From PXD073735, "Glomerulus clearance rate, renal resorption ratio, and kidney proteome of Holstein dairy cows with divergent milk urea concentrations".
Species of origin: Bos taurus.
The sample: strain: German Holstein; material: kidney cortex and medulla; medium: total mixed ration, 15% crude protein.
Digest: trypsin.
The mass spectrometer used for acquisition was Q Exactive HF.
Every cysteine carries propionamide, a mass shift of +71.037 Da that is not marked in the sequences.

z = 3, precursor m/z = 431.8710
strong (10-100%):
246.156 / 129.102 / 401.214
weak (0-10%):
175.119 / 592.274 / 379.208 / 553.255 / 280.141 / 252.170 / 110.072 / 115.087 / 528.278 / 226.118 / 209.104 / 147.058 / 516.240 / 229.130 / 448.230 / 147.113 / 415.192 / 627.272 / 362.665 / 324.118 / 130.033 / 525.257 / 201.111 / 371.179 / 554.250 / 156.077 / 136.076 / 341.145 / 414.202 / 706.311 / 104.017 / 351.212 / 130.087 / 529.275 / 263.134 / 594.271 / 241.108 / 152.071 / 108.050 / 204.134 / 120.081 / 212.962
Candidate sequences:
1. AHAVCPQDPER (confidence 99%)
Modifications: only the fixed ones | Elemental formula: C53H84N18O18S | Monoisotopic mass: 1292.5932 Da | Precursor error: -1.5 ppm | Intensity explained: 26% | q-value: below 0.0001 | Protein: Carboxylic ester hydrolase (CES3, F1MI11) | Position in protein: 96-106 | Order not fixed by the main ion series: A1-H2, P6-Q7, P9-E10
Explained peaks: 110.072 is imm H; 175.119 is y1+; 201.111 is y3++; 209.104 is b2+; 280.141 is b3+; 341.145 is PQD internal; 351.212 is a4+; 362.665 is y6-NH3++; 371.179 is y6++; 379.208 is b4+; 401.214 is y3+; 516.240 is y4+; 525.257 is a5+; 553.255 is b5+; 627.272 is y5-NH3+